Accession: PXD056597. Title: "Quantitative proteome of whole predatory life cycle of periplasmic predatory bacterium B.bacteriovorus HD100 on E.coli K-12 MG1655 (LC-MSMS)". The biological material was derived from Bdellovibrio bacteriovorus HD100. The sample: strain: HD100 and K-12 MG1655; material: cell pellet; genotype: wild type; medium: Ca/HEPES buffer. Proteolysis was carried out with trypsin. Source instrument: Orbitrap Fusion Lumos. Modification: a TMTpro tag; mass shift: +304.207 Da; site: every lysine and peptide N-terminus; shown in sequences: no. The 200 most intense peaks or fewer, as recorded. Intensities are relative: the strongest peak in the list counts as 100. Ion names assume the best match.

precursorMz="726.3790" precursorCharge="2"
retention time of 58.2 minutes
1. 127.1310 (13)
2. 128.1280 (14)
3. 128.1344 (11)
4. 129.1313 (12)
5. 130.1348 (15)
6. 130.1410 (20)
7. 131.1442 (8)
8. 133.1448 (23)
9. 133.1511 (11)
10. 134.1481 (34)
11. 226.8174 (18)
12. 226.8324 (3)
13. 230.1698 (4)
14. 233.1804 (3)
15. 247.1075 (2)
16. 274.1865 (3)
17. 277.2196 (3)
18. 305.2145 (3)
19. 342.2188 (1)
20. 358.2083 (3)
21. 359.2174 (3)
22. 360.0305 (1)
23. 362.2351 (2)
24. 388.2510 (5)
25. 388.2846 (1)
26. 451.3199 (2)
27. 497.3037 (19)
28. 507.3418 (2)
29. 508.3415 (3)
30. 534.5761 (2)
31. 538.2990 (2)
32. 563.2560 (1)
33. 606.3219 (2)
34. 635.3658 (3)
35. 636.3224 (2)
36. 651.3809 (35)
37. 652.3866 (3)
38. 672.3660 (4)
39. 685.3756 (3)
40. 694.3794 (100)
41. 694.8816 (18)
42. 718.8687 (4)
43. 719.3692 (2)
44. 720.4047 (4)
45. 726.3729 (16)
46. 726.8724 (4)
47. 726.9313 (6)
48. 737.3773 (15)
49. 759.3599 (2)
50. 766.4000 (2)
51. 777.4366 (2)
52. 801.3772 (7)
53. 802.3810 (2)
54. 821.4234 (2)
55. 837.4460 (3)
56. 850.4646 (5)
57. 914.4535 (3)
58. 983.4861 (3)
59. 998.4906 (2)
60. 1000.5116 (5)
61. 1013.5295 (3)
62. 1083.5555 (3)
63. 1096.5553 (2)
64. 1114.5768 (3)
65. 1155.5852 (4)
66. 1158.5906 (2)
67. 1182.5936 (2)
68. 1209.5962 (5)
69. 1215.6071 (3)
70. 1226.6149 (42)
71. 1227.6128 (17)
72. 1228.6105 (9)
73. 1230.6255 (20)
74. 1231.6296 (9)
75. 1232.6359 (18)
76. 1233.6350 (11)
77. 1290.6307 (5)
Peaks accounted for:
- y2, 274.1865
- y4, 538.2990
- y5, 651.3809
- y6, 766.4000
- y7, 837.4460
- y8, 1000.5116
- b4, 801.3772
- b5, 914.4535
- y3-NH3, 358.2083
- y8-NH3, 983.4861
- b4-CH4SO, 737.3773
- b5-CH4SO, 850.4646
- b6-CH4SO, 1013.5295
- b7-CH4SO, 1114.5768
- prec-CH4SO++, 694.3794
- whole tag, 305.2145
- reporter ion, 127.1310
- reporter ion, 128.1280
- reporter ion, 128.1344
- reporter ion, 129.1313
- reporter ion, 130.1348
- reporter ion, 130.1410
- reporter ion, 131.1442
- reporter ion, 133.1448
- reporter ion, 133.1511
- reporter ion, 134.1481
- y5 isotope, 652.3866
- prec-CH4SO++ isotope, 694.8816
- b4 isotope, 802.3810
Interpretation: M(+15.99)YADIYTVR
Reliability: firm
Could also be: none close
Modified residues: oxidation on M1
Precursor mass error: -1.1 ppm
Intensity explained: 57%
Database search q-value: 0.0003
Protein's organism: Bdellovibrio bacteriovorus